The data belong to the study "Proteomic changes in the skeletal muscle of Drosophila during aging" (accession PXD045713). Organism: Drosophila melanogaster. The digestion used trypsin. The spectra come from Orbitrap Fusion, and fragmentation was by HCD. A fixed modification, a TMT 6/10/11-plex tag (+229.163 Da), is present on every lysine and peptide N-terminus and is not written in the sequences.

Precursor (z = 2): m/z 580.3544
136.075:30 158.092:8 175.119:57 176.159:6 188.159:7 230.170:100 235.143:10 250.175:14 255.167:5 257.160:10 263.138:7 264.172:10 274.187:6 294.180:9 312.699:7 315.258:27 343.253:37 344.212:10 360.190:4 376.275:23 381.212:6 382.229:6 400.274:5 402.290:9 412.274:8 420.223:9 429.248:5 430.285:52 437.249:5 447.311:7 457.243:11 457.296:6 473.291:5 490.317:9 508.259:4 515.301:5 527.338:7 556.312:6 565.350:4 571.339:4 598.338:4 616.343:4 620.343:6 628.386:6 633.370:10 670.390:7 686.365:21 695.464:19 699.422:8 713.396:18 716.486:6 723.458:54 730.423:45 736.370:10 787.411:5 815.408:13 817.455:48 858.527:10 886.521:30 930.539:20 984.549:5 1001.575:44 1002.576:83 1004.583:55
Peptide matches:
#1 LSPPVYVR 99%
Calculated monoisotopic mass: 1158.6964 Da; Precursor error: -1.8 ppm; Bonds covered: 6 of 7; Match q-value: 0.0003; Species: Drosophila melanogaster; Order taken from the database: P4-V5
What each peak is: Imm-Y (136.075), y1-NH3 (158.092), y1 (175.119), intact tag (230.170), internal VY-CO (235.143), y2-NH3 (257.160), internal VY (263.138), y2 (274.187), internal PPV (294.180), a1 (315.258), b1 (343.253), internal PVY (360.190), internal SPPV (381.212), a2 (402.290), b2-H2O (412.274), y3-NH3 (420.223), b2 (430.285), y3 (437.249), internal PPVY (457.243), b3 (527.338), internal PPVYV (556.312), y5-NH3 (616.343), y5 (633.370), a5 (695.464), y6-NH3 (713.396), b5 (723.458), y6 (730.423), y7 (817.455), a6 (858.527), b6 (886.521)